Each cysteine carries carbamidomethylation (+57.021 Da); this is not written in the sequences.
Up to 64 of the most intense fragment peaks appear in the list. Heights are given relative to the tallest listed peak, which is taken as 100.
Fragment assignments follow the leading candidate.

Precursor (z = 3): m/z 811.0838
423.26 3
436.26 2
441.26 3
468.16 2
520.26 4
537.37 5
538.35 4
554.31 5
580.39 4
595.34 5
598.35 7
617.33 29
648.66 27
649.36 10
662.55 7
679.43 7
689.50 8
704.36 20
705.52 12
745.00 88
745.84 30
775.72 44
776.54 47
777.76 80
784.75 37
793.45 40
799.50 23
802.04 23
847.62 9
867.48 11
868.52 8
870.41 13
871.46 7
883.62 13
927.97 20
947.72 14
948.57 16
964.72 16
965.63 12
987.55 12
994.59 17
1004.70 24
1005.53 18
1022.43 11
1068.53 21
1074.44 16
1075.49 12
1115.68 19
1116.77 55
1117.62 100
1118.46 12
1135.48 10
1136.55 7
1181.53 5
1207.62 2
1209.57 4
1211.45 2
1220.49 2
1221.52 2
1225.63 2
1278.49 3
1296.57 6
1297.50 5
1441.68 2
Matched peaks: 1074.44 = y9 | 1211.45 = y10 | 883.62 = y15++ | 1004.70 = y17++ | 1068.53 = y18++ | 1116.77 = y19++ | 745.00 = y19+++ | 777.76 = y20+++ | 1220.49 = b11 | 679.43 = b12++ | 520.26 = b5-NH3 | 649.36 = b6-NH3 | 994.59 = b18-H2O++ | 1075.49 = y9 isotope
Interpretation: TPPQLEALQELHPYMEGAQLR(+10)
Probability correct: 99%
Calculated mass: 2430.2241 Da | Intensity explained: 32% | Protein match: Nucleolar pre-ribosomal-associated protein 1 (URB1, O60287) | Position in protein: 1101-1121

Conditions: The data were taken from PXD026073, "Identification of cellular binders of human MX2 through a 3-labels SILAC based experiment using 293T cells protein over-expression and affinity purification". Sample: Homo sapiens. Recorded for this sample: strain: 293T; material: cell lysate; extract: streptavidin affinity purification. Proteins were proteolysed with trypsin. Instrument for these spectra: LTQ Orbitrap Velos. Low-resolution MS/MS; allow 0.5 m/z on fragment masses.